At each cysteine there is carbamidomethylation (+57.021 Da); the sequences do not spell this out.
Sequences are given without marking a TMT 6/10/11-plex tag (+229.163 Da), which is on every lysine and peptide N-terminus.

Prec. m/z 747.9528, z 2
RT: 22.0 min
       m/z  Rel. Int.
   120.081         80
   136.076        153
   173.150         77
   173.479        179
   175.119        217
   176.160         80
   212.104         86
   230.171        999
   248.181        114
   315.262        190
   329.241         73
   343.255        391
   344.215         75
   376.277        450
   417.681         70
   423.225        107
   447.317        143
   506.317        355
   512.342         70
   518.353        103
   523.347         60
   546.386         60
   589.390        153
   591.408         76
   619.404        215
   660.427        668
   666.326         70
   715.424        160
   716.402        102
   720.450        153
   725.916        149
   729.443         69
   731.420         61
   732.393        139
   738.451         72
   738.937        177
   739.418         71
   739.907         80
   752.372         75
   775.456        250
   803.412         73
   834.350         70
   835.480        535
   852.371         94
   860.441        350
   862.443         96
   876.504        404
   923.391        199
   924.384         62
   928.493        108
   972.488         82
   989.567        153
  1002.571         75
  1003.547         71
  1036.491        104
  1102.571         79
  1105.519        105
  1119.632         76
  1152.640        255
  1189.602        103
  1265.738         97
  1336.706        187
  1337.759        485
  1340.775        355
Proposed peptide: IYITDAAAAK
How sure: very strong
Mods: only the fixed ones | Molecular formula: C63[13C]8H117N13[15N]2O19 | Monoisotopic mass: 1493.8859 Da | Bond coverage: 9 of 9 | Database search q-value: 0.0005 | Precursor neutral mass: 1493.891 Da | Residues the ladder does not order: none
Explained peaks: 136.076 imm. Y, 230.171 tag ion, 315.262 a1, 343.255 b1, 376.277 y1, 447.317 y2, 506.317 b2, 518.353 y3, 589.390 y4, 591.408 a3, 619.404 b3, 660.427 y5, 720.450 b4, 738.937 p-H2O++, 775.456 y6, 835.480 b5, 876.504 y7, 1119.632 b9, 1152.640 y9

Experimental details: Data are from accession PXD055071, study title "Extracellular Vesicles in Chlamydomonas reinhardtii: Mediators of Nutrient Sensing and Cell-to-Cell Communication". In terms of species, the sample is from Chlamydomonas reinhardtii. Experimental condition: material: extracellular vesicles from culture medium. The protease used was trypsin. Acquired on Orbitrap Fusion with HCD.